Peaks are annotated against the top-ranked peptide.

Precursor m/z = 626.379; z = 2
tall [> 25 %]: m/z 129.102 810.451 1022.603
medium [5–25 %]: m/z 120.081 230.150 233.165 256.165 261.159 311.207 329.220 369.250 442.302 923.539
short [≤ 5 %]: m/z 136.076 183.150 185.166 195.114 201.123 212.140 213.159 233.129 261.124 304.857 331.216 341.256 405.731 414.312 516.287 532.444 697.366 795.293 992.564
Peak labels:
y6 810.451
y6 2+ 405.731
y7 +I 923.539
y8 +V 1022.603
b2 +TK 230.150
b3 +V 329.220
b4 +I 442.302
b2-H2O 212.140
b3-H2O 311.207
VI-CO internal 185.166
VI internal 213.159
PY-CO internal 233.129
PY internal 261.124
KVI internal 341.256
imm Y 136.076
Candidates: {"TKVIPYVRYL": "90%"}
Formula: C61H98N14O14
Theoretical neutral mass: 1250.7387 Da
Backbone bonds with an ion: 3 of 9
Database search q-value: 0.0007
Protein: Alpha-S2-casein (CSN1S2, P02663)
Protein positions: 213-222
Observed mass: 1250.743 Da

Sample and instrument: Taxonomy: Saccharomyces cerevisiae. Recorded for this sample: strain: S288C (BY4741); material: cells; extract: anti-MYC immunoprecipitate. Protein cleavage by trypsin. Measured on Q Exactive HF.